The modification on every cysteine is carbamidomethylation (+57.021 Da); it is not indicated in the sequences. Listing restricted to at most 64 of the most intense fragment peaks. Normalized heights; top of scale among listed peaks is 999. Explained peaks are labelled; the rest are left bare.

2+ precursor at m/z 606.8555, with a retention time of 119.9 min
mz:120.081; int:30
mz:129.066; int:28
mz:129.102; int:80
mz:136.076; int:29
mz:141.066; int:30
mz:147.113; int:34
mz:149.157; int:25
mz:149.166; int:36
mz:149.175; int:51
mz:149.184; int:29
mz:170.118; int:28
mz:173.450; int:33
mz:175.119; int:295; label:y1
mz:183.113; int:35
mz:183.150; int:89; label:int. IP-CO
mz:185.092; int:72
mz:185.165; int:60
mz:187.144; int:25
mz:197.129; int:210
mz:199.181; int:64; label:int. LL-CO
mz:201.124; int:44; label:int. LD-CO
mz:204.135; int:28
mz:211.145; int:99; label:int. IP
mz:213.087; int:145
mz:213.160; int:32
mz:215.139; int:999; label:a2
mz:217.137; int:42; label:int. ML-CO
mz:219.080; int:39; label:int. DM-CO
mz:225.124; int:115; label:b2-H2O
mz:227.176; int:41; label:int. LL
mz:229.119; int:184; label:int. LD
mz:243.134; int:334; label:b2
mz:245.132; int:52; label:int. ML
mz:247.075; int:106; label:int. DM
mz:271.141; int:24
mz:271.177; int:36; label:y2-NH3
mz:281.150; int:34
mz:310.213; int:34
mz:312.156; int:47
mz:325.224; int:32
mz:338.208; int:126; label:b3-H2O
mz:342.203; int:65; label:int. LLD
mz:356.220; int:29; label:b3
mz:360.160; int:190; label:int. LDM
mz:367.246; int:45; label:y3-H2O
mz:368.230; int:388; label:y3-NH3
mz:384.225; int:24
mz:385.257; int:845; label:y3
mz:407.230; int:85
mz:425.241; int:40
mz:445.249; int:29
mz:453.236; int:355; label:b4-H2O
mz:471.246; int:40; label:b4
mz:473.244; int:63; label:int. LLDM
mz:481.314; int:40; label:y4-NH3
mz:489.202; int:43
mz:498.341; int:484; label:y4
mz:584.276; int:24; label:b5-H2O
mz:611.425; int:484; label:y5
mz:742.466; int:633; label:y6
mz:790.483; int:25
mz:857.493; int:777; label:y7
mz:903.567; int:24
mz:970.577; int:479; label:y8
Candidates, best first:
#1 ELLDMLIPIR	99%
Monoisotopic mass: 1211.6948 Da
Explained intensity: 84%
Bonds covered: 7 of 9
Species: Fusobacterium nucleatum

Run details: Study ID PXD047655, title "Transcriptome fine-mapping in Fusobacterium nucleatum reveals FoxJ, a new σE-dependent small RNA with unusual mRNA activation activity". The sample was taken from Fusobacterium nucleatum subsp. nucleatum ATCC 23726. The sample: strain: ATCC 23726; material: cells; genome: NZ_CP028109.1. enzyme=trypsin. Acquired on Orbitrap Fusion with HCD.